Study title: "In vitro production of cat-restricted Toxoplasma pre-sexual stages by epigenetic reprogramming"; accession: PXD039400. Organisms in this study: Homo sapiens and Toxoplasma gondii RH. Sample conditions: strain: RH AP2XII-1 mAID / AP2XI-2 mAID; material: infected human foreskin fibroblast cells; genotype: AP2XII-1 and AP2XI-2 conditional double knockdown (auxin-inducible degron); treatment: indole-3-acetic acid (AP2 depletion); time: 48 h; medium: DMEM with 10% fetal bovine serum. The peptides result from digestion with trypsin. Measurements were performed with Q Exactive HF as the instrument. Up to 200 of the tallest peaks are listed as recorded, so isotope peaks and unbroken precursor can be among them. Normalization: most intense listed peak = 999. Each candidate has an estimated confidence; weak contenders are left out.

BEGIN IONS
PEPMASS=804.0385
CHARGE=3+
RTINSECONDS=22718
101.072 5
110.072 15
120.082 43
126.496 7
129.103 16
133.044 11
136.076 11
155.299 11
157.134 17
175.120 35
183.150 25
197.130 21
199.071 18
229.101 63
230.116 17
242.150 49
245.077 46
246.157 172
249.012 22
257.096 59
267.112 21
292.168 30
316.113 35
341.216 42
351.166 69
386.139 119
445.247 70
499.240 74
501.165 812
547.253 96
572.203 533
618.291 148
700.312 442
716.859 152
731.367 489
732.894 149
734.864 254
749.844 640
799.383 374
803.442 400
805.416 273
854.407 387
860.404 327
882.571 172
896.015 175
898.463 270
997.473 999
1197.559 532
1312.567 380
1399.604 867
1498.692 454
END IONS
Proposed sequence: C(pyrocam)LEDALQVVSDAEHELAGEDAR
Chance of being right: 0.75
Assigned peaks: y1 at 175.120, y2 at 246.157, y5 at 547.253, y6 at 618.291, y7 at 731.367, y8 at 860.404, y9 at 997.473, y9++ at 499.240, y11 at 1197.559, y12 at 1312.567, y13 at 1399.604, y13++ at 700.312, y14 at 1498.692, y14++ at 749.844, y15++ at 799.383, b2 at 257.096, b3 at 386.139, b4 at 501.165, b5 at 572.203, y16-H2O++ at 854.407, a2 at 229.101, int(LQ) at 242.150, int(ED) at 245.077, int(EH) at 267.112, int(EDA) at 316.113, Imm-Q at 101.072, Imm-H at 110.072